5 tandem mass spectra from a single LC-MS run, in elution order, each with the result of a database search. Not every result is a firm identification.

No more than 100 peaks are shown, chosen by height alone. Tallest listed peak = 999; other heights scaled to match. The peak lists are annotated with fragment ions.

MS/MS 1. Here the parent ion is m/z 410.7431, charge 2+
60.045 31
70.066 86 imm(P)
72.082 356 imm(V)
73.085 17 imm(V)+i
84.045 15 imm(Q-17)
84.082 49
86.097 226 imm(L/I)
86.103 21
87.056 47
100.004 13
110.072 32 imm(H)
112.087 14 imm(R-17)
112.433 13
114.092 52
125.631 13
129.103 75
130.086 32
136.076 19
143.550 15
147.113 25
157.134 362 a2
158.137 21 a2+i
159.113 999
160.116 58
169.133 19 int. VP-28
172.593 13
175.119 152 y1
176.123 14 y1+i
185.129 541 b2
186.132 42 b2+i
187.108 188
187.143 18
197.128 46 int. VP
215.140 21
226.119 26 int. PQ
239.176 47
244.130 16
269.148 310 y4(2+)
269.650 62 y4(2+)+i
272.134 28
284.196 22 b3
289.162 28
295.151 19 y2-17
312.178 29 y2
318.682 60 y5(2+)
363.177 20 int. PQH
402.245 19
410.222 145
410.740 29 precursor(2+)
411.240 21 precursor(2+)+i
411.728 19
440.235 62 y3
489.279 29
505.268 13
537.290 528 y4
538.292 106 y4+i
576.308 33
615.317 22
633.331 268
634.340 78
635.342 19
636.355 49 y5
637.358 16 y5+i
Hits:
1) ALVPQHR, probability 0.65
2) another sequence or form, probability 0.35
Observed mass: 819.472 Da

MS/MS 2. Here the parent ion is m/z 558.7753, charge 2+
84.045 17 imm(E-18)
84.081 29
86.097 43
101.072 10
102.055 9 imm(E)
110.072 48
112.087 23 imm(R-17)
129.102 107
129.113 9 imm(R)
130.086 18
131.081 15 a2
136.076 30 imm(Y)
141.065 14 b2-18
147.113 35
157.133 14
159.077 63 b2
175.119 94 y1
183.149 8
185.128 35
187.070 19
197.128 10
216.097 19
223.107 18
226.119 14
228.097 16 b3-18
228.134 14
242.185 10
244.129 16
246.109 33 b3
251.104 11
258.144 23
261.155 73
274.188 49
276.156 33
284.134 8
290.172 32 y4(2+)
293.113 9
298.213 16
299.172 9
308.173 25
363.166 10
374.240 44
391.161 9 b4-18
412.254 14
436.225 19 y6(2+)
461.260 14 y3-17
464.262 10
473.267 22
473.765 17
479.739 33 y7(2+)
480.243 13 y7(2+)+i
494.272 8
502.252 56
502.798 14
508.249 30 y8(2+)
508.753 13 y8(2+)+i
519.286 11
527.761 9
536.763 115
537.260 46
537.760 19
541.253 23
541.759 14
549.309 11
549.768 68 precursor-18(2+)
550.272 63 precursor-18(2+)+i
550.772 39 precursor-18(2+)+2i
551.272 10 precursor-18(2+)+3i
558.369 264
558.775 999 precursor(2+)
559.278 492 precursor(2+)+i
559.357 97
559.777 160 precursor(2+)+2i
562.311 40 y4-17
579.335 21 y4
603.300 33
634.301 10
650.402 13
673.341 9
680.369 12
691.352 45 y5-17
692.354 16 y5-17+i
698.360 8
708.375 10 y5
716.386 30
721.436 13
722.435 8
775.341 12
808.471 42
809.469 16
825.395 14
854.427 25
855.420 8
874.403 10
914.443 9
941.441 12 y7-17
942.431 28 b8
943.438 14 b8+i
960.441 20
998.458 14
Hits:
1) TGSYETFRR, probability 0.95
Mods: none
Observed mass: 1115.536 Da

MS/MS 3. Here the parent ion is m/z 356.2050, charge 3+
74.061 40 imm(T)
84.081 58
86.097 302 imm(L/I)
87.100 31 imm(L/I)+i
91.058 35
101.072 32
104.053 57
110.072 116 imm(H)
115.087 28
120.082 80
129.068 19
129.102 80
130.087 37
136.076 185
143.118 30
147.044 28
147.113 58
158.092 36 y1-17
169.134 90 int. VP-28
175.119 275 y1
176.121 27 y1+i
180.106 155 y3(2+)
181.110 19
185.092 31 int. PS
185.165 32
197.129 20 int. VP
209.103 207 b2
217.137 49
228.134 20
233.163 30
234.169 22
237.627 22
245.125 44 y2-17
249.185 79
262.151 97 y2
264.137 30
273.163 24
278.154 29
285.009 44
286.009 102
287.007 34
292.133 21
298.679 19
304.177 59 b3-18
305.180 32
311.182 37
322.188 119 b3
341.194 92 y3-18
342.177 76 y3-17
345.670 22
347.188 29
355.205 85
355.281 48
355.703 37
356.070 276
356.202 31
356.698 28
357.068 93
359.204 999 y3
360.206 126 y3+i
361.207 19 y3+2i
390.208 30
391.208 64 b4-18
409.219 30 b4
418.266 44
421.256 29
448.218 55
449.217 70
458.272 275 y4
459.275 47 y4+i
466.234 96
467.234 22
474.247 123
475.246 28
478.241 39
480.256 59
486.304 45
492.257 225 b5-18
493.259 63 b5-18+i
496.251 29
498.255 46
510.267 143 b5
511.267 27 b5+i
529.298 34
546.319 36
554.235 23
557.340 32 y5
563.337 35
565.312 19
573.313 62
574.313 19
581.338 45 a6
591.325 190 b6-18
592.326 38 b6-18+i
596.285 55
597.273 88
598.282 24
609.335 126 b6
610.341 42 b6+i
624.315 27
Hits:
1) HAISTVVPSR, probability 0.99
Mods: none
Observed mass: 1065.593 Da

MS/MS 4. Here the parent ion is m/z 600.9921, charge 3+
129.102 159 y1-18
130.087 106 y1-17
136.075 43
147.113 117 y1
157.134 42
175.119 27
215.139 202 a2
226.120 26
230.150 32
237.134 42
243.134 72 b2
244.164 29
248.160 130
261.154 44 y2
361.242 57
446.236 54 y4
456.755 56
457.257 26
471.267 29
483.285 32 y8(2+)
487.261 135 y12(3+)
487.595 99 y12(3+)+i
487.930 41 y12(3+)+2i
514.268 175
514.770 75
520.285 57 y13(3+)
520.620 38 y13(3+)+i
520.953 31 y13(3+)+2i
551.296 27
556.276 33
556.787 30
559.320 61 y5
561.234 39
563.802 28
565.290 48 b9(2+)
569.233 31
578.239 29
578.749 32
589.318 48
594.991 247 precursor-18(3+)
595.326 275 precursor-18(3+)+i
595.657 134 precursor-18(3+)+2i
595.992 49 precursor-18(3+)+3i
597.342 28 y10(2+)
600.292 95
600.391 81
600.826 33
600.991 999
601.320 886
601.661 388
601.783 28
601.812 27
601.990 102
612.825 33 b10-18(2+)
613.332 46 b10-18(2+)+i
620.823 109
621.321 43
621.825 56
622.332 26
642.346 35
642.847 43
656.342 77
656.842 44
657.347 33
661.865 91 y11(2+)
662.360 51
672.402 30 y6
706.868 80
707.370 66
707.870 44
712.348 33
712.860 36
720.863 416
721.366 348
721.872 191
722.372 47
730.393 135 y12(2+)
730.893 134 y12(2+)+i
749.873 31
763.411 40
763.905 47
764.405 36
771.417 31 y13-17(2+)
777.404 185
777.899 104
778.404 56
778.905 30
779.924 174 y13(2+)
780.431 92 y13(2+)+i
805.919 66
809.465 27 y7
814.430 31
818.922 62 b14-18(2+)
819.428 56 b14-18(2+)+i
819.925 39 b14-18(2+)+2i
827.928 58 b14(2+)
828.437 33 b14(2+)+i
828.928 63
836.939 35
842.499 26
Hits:
1) EIVHELDRHIIGQNK, probability 0.90
Mods: none
Observed mass: 1799.954 Da

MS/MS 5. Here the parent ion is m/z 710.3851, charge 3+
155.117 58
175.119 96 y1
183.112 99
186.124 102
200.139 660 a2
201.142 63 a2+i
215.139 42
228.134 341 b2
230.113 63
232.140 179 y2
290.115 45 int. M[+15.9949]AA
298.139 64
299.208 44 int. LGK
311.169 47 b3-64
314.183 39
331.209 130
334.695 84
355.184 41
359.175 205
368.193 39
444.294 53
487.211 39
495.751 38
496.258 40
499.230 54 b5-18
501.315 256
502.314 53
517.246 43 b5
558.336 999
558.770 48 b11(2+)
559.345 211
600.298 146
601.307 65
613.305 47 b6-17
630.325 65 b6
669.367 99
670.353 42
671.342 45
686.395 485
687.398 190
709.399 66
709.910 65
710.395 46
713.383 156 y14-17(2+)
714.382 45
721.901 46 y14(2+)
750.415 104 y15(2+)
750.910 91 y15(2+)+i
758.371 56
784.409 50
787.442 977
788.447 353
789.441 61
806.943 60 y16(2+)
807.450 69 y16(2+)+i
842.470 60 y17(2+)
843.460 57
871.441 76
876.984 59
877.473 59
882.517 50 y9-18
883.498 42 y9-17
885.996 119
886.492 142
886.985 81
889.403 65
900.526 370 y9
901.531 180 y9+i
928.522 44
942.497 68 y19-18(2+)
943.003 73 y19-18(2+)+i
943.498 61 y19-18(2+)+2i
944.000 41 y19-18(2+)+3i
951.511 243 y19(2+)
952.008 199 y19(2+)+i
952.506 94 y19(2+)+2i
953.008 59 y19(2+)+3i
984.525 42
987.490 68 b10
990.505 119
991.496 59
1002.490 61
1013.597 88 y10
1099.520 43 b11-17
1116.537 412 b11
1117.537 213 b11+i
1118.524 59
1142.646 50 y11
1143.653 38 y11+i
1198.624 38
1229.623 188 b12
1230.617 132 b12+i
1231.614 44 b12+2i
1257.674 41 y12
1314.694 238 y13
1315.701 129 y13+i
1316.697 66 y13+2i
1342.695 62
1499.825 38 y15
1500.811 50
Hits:
1) NLM[+15.9949]AALGKGDELVTQGGLIGR, probability 0.70
2) another sequence or form, probability 0.30
Observed mass: 2128.133 Da

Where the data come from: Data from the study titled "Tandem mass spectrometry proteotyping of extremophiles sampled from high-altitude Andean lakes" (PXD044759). Recorded for this sample: organism: unclassified Chromatiaceae bacterium; strain: isolate SS13; material: cells. Proteins were digested with trypsin. Instrument: Q Exactive HF.